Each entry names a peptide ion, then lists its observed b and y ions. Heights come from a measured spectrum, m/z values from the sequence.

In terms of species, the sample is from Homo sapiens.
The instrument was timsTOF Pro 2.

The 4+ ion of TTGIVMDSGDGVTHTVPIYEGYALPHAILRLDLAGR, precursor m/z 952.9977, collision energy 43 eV
203.103	0.63 b2
260.124	0.37 b3
373.208	0.97 b4
416.262	0.47 y4
472.277	0.81 b5
531.289	0.71 y5
666.399	0.89 y12^2
718.344	0.34 b7
736.838	0.37 b15^2
839.991	0.21 y15^2
868.502	1.00 y16^2
972.972	0.55 b19^2
1014.555	1.00 y18^2
1071.097	0.37 y19^2
1119.623	1.00 y20^2
1133.514	0.16 b12
1169.157	0.89 y21^2
1288.211	0.18 y23^2
1338.735	0.71 y24^2
1546.320	0.65 y29^2

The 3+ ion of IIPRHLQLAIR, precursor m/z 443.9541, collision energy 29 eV
288.203	0.27 y2
359.240	0.18 y3
425.767	0.59 y7^2
472.324	0.46 y4
480.329	0.40 b4
486.311	0.43 b8^2
503.817	0.21 y8^2
552.343	1.00 y9^2
600.383	0.87 y5
608.885	0.11 y10^2
713.467	0.22 y6
850.526	0.42 y7

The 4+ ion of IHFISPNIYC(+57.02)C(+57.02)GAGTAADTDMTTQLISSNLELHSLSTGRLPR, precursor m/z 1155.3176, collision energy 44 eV
393.733	0.48 y7^2
461.761	0.18 b8^2
543.293	0.44 b9^2
598.335	0.26 b5
623.308	0.27 b10^2
703.323	0.70 b11^2
767.352	0.63 b13^2
846.387	0.67 b15^2
881.906	0.12 b16^2
883.979	0.70 y16^2
922.515	0.63 b8
1025.462	0.37 b19^2
1082.975	1.00 b20^2
1085.578	0.13 b9
1162.140	0.25 y21^2
1370.114	0.24 b25^2
1393.211	0.44 y25^2
1428.730	0.40 y26^2
1464.248	0.12 y27^2
1514.772	0.27 y28^2
1543.283	0.62 y29^2
1578.801	0.27 y30^2
1607.312	0.55 y31^2
1687.327	0.12 y32^2

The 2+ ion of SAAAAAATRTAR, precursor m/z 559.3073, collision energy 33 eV
230.114	0.86 b3
301.151	1.00 b4
347.204	0.47 y3
503.305	0.26 y4
675.390	0.49 y6
746.427	0.91 y7
817.464	0.49 y8
888.501	0.23 y9
959.538	0.49 y10

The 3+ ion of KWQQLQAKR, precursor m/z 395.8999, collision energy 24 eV
251.658	0.35 y4^2
303.214	0.29 y2
315.182	0.14 b2
374.251	0.55 y3
436.259	0.16 y7^2
443.240	0.29 b3
502.310	1.00 y4
529.299	0.15 y8^2
571.299	0.27 b4
615.394	0.66 y5
684.383	0.18 b5
743.452	0.14 y6
871.511	0.28 y7